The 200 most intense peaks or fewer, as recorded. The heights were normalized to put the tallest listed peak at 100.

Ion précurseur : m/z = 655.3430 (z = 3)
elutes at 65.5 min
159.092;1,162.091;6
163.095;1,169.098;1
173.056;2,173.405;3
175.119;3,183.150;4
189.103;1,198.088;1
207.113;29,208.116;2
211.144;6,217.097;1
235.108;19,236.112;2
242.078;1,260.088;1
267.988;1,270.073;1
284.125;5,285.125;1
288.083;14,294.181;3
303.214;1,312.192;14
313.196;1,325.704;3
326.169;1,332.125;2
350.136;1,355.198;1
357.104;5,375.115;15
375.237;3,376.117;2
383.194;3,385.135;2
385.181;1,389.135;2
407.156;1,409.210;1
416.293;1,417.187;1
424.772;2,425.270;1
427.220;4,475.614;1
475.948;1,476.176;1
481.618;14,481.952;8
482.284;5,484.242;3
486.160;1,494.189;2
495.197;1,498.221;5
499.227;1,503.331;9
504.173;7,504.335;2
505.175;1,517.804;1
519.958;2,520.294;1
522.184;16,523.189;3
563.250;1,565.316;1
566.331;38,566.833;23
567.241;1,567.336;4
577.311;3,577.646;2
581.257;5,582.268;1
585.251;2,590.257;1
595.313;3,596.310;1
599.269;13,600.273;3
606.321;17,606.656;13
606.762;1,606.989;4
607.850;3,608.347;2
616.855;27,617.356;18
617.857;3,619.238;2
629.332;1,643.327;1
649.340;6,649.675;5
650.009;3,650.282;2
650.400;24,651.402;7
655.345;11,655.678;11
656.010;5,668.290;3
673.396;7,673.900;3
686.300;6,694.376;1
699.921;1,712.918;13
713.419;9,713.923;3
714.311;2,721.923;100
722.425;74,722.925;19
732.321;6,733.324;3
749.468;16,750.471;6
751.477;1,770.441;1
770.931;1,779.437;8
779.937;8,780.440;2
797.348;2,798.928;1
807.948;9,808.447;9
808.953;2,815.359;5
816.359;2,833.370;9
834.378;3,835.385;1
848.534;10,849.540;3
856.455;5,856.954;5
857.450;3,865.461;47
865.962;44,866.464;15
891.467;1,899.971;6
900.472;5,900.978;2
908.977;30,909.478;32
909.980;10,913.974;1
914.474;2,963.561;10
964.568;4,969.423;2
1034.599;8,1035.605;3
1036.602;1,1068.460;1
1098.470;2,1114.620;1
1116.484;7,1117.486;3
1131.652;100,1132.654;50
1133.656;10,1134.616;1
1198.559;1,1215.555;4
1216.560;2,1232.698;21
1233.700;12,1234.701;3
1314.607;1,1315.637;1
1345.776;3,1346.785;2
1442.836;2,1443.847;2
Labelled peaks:
mz,ion
175.12,y1 +R
303.21,y2 +K
503.33,y4 +SL
650.40,y5 +F
325.70,y5++
749.47,y6 +V
375.24,y6++
848.53,y7 +V
424.77,y7++
963.56,y8 +D
1034.60,y9 +A
517.80,y9++
1131.65,y10 +P
566.33,y10++
1232.70,y11 +T
616.86,y11++
1345.78,y12 +L
673.40,y12++
1442.84,y13 +P
721.92,y13++
779.44,y14++ +D
807.95,y15++ +G
865.46,y16++ +N(deam)
577.31,y16+++
908.98,y17++ +S
606.32,y17+++
235.11,b2 +FS
350.14,b3 +N(deam)
407.16,b4 +G
522.18,b5 +D
619.24,b6 +P
732.32,b7 +L
833.37,b8 +T
1116.48,b11 +PAD
1215.56,b12 +V
1114.62,y10-NH3
607.85,y11-H2O++
712.92,y13-H2O++
770.93,y14-NH3++
856.46,y16-H2O++
899.97,y17-H2O++
217.10,b2-H2O
332.13,b3-H2O
504.17,b5-H2O
714.31,b7-H2O
815.36,b8-H2O
1098.47,b11-H2O
207.11,a2
494.19,a5
649.34,prec-H2O+++
655.35,prec+++
169.10,internal PA
173.06,internal N(deam)G
183.15,internal PL-CO
211.14,internal PL
242.08,internal SN(deam)G-H2O
260.09,internal SN(deam)G
284.13,internal PAD
288.08,internal N(deam)GD
294.18,internal PLT-H2O
312.19,internal PLT
326.17,internal DPL
375.12,internal SN(deam)GD
383.19,internal GDPL
385.14,internal N(deam)GDP
427.22,internal DPLT
595.31,internal PLTPAD
629.33,internal PADVVF
208.12,a2 iso1
236.11,b2 iso1
313.20,internal PLT iso1
376.12,internal SN(deam)GD iso1
425.27,y7++ iso1
495.20,a5 iso1
504.34,y4 iso1
505.18,b5-H2O iso1
523.19,b5 iso1
566.83,y10++ iso1
567.34,y10++ iso2
577.65,y16+++ iso1
606.66,y17+++ iso1
606.99,y17+++ iso2
608.35,y11-H2O++ iso1
617.36,y11++ iso1
617.86,y11++ iso2
649.68,prec-H2O+++ iso1
650.01,prec-H2O+++ iso2
651.40,y5 iso1
655.68,prec+++ iso1
656.01,prec+++ iso2
673.90,y12++ iso1
713.42,y13-H2O++ iso1
713.92,y13-H2O++ iso2
722.43,y13++ iso1
722.93,y13++ iso2
733.32,b7 iso1
750.47,y6 iso1
751.48,y6 iso2
779.94,y14++ iso1
780.44,y14++ iso2
808.45,y15++ iso1
808.95,y15++ iso2
816.36,b8-H2O iso1
834.38,b8 iso1
835.39,b8 iso2
849.54,y7 iso1
856.95,y16-H2O++ iso1
857.45,y16-H2O++ iso2
865.96,y16++ iso1
866.46,y16++ iso2
900.47,y17-H2O++ iso1
900.98,y17-H2O++ iso2
909.48,y17++ iso1
909.98,y17++ iso2
964.57,y8 iso1
1035.61,y9 iso1
1036.60,y9 iso2
1117.49,b11 iso1
1132.65,y10 iso1
1133.66,y10 iso2
1216.56,b12 iso1
1233.70,y11 iso1
1234.70,y11 iso2
1346.79,y12 iso1
1443.85,y13 iso1
ID: FSN(deam)GDPLTPADVVFSLKR
Confidence: 99%
PTMs: deamidation on N3
Formula: C89H138N22O28
Theoretical neutral mass: 1963.0051 Da
Mass error: +1.1 ppm
Share of listed intensity explained: 90%
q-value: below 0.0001
Source protein: Heme-binding protein A (hbpA, A0A0D8FTQ9)
Protein positions: 115-132
Organism: Ferrimicrobium acidiphilum
Order not shown by the fragments: S15-L16

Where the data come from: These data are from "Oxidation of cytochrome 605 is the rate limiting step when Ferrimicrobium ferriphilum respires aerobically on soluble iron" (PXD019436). The sample material stems from Ferrimicrobium acidiphilum DSM 19497. Sample conditions: strain: DSM 19497; material: cells. For digestion, trypsin was used. MS2 spectra: HCD, acquired on Orbitrap Fusion.